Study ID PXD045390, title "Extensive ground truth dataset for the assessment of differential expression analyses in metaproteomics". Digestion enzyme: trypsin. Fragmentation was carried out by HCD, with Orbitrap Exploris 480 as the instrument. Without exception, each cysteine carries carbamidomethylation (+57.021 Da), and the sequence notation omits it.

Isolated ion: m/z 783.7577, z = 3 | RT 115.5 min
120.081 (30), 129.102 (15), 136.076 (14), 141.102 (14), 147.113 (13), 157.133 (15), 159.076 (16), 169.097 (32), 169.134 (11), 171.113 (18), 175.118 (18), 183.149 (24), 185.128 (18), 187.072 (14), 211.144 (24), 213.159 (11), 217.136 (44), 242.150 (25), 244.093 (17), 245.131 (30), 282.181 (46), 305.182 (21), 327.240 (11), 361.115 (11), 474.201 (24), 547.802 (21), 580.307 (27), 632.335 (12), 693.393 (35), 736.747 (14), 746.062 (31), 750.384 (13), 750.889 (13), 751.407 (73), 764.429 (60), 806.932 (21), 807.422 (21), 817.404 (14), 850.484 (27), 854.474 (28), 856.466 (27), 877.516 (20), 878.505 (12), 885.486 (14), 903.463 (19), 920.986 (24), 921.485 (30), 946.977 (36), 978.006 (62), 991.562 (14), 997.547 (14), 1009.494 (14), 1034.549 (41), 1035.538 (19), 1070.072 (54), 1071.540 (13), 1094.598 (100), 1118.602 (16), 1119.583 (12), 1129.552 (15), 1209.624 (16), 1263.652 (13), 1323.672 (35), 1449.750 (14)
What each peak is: 175.118 -> y1, 183.149 -> a2, 211.144 -> b2, 282.181 -> b3, 746.062 -> y20+++, 750.384 -> y13++, 750.889 -> y13++ 13C, 806.932 -> y14++, 854.474 -> y8, 856.466 -> y15++, 920.986 -> y16++, 921.485 -> y16++ 13C, 978.006 -> y17++, 1034.549 -> y18++, 1070.072 -> y19++, 1118.602 -> y20++
Leading candidate: LPALNEVICTLRDPATPELAR
Probability correct: 99%
Mods: only the fixed ones; Chemical formula: C102H173N29O32S; Monoisotopic mass: 2348.2522 Da; Error: -0.4 ppm; Matched intensity: 30%; Cleavages seen: 10 of 20; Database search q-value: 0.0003; Order not fixed by the main ion series: C9-D13, P14-A20
Likely co-fragmented peptide: IMNDPFVGSLTFAR/2 at m/z 784.40, with 245.131 -> b2, 474.201 -> b4, 751.407 -> y7, 850.484 -> y8, 997.547 -> y9, 1094.598 -> y10, 1209.624 -> y11, 1323.672 -> y12